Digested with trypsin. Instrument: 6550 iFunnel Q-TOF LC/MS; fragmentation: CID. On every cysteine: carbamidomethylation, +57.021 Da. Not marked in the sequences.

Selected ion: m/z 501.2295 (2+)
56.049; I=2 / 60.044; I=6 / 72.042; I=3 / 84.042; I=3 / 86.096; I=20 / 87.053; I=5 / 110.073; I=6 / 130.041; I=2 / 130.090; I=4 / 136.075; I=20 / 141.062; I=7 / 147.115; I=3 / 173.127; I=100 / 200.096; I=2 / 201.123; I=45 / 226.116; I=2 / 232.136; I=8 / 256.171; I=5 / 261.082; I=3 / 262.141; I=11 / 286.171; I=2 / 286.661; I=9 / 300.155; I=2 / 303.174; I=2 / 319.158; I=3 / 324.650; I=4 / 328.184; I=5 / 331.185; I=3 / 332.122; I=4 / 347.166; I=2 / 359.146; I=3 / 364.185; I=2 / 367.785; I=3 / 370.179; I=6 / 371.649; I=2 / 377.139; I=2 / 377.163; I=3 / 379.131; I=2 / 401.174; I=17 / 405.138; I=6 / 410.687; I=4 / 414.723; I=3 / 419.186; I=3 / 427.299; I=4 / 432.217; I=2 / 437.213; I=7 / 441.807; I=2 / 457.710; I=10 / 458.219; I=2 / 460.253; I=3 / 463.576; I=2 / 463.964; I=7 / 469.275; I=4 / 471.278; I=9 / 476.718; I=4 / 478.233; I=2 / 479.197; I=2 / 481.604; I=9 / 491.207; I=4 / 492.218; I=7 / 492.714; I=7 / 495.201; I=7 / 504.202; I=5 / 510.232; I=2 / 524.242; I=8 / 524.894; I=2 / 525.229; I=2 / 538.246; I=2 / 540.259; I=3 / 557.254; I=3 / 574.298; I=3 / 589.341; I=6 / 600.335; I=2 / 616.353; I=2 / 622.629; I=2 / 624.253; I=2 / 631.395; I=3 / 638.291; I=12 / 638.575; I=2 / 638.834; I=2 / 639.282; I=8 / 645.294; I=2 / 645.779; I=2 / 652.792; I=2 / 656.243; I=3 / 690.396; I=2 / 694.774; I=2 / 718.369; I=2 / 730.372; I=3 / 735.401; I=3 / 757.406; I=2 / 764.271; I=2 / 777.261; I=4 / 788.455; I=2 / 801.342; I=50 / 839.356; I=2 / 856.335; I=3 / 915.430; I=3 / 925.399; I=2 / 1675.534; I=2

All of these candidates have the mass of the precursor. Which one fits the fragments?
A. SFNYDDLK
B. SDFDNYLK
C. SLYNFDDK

C - SLYNFDDK. How many b and y ions does each candidate match? 2 for A, 2 for B and 11 for C.

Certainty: good
Fragment ions: 60.044 a1 | 86.096 imm L/I | 136.075 imm Y | 147.115 y1 | 173.127 a2 | 201.123 b2 | 262.141 y2 | 364.185 b3 | 377.163 y3 | 401.174 y6++ | 457.710 y7++ | 478.233 b4 | 492.218 precursor-H2O++ | 492.714 precursor-NH3++ | 524.242 y4 | 638.291 y5 | 801.342 y6
Probable co-eluting peptide: DAIEAMNGQNLDGR, charge 3, m/z 501.90; its peaks: 300.155 b3 | 347.166 y3 | 460.253 y4 | 574.298 y5